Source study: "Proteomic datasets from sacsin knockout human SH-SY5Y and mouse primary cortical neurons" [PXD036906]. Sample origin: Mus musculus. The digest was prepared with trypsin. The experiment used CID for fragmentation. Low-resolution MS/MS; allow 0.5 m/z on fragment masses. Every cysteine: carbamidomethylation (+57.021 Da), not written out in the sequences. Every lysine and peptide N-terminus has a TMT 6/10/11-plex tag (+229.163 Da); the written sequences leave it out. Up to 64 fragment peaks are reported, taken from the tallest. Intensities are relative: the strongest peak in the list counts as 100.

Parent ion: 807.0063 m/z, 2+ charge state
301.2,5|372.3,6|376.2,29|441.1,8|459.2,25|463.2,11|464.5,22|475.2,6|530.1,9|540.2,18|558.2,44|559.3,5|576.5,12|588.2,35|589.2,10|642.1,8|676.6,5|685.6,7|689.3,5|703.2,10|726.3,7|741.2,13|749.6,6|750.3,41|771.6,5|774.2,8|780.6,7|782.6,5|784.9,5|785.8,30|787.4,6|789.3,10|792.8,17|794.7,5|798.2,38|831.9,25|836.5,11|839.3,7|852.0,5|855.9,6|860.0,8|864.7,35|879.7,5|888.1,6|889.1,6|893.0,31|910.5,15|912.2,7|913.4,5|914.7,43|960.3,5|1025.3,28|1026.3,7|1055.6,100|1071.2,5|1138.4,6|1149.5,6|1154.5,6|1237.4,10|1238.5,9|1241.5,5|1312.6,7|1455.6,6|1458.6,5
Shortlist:
1) AASVPALADLVK | 99%
Modified residues: only the fixed ones; Mass error: +0.9 ppm; Backbone bonds with an ion: 10 of 11; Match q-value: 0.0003; Protein match: SH3 and multiple ankyrin repeat domains protein 2 (Shank2, Q80Z38); Organism: Mus musculus; Observed mass: 1611.998 Da; Order taken from the database: P5-A6
Peak assignments:
301.2: b1
372.3: b2
376.2: y1
441.1: b3-H2O
459.2: b3
475.2: y2
530.1: a4
540.2: b4-H2O
558.2: b4
559.3: b4 isotope
588.2: y3
589.2: y3 isotope
703.2: y4
726.3: b6
774.2: y5
798.2: precursor-H2O 2+
839.3: b7
910.5: b8
1025.3: b9
1026.3: b9 isotope
1055.6: y8
1138.4: b10
1154.5: y9
1237.4: b11
1238.5: b11 isotope
1312.6: y11